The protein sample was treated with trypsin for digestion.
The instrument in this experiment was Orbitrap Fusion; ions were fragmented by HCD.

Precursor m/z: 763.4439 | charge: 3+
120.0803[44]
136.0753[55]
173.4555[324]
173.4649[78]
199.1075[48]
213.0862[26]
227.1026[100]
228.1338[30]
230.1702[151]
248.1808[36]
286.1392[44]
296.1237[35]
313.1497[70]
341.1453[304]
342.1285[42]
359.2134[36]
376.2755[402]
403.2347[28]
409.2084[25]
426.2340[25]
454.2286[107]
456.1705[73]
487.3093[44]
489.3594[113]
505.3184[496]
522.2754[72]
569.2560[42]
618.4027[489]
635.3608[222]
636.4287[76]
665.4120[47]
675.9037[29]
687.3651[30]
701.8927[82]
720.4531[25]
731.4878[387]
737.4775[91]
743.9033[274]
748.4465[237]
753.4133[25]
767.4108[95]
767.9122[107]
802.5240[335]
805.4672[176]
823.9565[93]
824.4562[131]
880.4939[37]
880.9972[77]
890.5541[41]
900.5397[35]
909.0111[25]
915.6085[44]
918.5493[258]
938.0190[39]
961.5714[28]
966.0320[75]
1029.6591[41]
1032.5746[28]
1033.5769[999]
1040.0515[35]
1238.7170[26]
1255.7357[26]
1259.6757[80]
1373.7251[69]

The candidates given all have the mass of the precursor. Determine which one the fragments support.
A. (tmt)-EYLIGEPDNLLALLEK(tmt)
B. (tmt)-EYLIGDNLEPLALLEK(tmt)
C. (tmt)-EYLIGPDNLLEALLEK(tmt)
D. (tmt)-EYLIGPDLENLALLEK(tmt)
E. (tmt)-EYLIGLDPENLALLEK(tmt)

Candidate E. Compare the matched b and y ions: 12 for A, 12 for B, 10 for C, 14 for D and 17 for E.

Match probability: 0.99
Fragment ions:
1033.5769,b7
505.3184,y2
618.4027,y3
376.2755,y1
731.4878,y4
802.5240,y5
341.1453,internal-PEN
918.5493,b6
748.4465,b4
635.3608,b3
805.4672,b5
230.1702,tag ion
454.2286,internal-PENL
227.1026,internal-PE
1259.6757,b9
456.1705,internal-DPEN
522.2754,b2
1373.7251,b10
136.0753,imm Y
199.1075,internal-PE-CO
487.3093,y2-H2O
915.6085,y6
286.1392,internal-GLD
342.1285,internal-DPE
1029.6591,y7
890.5541,a6
359.2134,b1
900.5397,b6-H2O
228.1338,internal-NL
213.0862,internal-DP
1255.7357,y9
1238.7170,y9-NH3
720.4531,a4